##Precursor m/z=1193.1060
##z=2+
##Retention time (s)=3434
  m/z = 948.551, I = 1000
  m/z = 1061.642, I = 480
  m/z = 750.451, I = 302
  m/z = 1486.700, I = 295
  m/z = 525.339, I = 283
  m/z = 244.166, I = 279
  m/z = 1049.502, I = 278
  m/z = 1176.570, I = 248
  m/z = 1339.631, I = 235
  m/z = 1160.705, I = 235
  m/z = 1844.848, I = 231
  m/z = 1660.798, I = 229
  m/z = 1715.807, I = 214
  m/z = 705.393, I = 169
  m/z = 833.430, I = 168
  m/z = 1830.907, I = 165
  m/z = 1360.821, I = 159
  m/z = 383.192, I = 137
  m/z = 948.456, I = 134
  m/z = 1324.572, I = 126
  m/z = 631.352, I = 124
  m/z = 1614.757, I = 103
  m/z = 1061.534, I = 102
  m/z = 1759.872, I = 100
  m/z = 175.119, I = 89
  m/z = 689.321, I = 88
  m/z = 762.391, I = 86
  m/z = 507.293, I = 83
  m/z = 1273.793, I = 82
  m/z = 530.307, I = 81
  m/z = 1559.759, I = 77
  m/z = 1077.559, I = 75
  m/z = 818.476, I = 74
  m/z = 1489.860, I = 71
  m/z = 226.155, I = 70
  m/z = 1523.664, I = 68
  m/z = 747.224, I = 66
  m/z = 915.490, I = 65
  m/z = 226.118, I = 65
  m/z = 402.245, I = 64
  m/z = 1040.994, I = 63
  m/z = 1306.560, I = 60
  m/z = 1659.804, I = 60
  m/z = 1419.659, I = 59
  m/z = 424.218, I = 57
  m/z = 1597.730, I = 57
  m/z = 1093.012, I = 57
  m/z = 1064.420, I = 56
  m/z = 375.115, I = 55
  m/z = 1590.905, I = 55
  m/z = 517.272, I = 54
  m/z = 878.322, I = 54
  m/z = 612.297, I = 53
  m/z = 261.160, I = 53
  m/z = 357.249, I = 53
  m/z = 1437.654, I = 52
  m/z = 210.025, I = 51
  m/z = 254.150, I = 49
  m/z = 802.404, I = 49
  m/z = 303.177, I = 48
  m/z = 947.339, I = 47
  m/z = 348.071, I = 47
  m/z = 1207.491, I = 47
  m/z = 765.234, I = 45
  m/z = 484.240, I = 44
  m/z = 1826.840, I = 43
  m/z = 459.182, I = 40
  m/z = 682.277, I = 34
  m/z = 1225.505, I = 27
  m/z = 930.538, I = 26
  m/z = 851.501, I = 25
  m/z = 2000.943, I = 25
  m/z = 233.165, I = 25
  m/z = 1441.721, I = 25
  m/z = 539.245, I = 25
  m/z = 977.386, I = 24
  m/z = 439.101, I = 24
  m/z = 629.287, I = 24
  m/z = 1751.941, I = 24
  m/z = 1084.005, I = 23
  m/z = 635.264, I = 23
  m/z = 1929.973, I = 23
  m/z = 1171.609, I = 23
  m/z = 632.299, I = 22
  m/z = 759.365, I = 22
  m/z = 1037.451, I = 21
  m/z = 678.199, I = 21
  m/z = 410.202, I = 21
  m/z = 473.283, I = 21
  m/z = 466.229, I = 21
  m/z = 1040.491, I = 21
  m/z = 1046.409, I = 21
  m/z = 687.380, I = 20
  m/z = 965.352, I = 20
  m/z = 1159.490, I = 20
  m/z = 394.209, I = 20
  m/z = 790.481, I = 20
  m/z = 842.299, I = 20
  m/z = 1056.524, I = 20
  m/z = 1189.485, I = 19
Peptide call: FLSN[Deamidated]GDC[Carbamidomethyl]TESLVLPTPQPALPK
Estimated confidence: 95%
Not ruled out: none in contention
Mods: deamidation on N4 and carbamidomethylation on C7
Bonds covered: 14 of 21
Source protein: Xylose repressor (xylR, Q55536)
Location: 47-68
Organism: Synechocystis sp.
Observed mass: 2384.197 Da
Ion assignments: 244.166 is y(2), 357.249 is y(3), 525.339 is y(5), 750.451 is y(7), 851.501 is y(8), 948.551 is y(9), 1061.642 is y(10), 1160.705 is y(11), 1273.793 is y(12), 1360.821 is y(13), 1489.860 is y(14), 1590.905 is y(15), 261.160 is b(2), 635.264 is b(6), 1225.505 is b(11), 1324.572 is b(12), 1437.654 is b(13), 226.155 is y(2)-H2O, 930.538 is y(9)-H2O, 1207.491 is b(11)-H2O, 1306.560 is b(12)-H2O, 1419.659 is b(13)-H2O, 233.165 is a(2), 226.118 is int. PQ, 375.115 is int. SN[Deamidated]GD, 394.209 is int. PQPA, 424.218 is int. PTPQ, 507.293 is int. PQPAL

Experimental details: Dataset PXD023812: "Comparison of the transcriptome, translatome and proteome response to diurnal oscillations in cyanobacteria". The sample material stems from Synechocystis sp. PCC 6803 substr. GT-I. The peptides result from digestion with trypsin. Acquisition details: instrument Q Exactive HF, fragmentation HCD.